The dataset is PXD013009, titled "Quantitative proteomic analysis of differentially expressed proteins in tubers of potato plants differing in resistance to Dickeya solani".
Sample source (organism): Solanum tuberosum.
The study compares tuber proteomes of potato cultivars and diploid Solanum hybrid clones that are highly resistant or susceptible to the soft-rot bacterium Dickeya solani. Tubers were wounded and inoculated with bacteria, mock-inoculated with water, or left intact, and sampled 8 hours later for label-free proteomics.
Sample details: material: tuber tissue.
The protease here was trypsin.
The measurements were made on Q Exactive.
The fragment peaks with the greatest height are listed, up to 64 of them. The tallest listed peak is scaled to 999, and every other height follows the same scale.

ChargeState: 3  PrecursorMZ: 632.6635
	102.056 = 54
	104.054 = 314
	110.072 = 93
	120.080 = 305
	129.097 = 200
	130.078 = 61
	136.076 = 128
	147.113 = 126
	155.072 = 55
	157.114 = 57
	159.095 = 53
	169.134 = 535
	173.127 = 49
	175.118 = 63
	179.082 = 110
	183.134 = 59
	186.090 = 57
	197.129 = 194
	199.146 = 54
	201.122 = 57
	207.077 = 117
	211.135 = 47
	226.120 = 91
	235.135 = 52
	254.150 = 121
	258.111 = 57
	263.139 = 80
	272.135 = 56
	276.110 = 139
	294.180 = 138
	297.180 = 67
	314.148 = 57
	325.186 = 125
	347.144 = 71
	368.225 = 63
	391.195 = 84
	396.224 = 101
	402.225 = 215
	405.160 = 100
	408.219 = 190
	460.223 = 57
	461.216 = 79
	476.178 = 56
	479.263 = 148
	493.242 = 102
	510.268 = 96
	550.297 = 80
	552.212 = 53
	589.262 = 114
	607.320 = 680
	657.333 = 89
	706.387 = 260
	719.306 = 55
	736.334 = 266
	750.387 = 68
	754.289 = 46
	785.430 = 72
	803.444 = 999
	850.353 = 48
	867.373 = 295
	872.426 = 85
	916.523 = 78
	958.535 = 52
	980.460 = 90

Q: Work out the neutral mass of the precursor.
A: From (m/z − 1.00728) × 3 we get 1894.969 Da.

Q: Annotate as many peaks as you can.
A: 803.444 -> y8, 607.320 -> y6, 169.134 -> int. PV-CO, 104.054 -> Imm-M, 120.080 -> Imm-F, 867.373 -> b7, 736.334 -> b6, 706.387 -> y7, 402.225 -> y8²⁺, 197.129 -> int. PV, 408.219 -> y3, 479.263 -> y4, 294.180 -> y2, 147.113 -> y1, 325.186 -> int. PVGA, 254.150 -> int. PVG, 589.262 -> b5, 396.224 -> b4-CH4SO, 510.268 -> int. PVGAAN, 980.460 -> b8, 391.195 -> y3-NH3, 550.297 -> y5, 916.523 -> y9, 460.223 -> b4, 314.148 -> int. GAAN, 476.178 -> int. AM(ox)QE, 719.306 -> b6-NH3, 102.056 -> Imm-E, 552.212 -> int. M(ox)QEF, 850.353 -> b7-NH3

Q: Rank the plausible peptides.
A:
1) LAM(ox)QEFMILPVGAANFK (99%)

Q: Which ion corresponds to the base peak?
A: m/z 803.444 is assigned as y8, that is, the last 8 residues (PVGAANFK), charge 1+.

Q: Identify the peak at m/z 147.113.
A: The signal at m/z 147.113 is annotated y1: the last residue (K), charge 1+.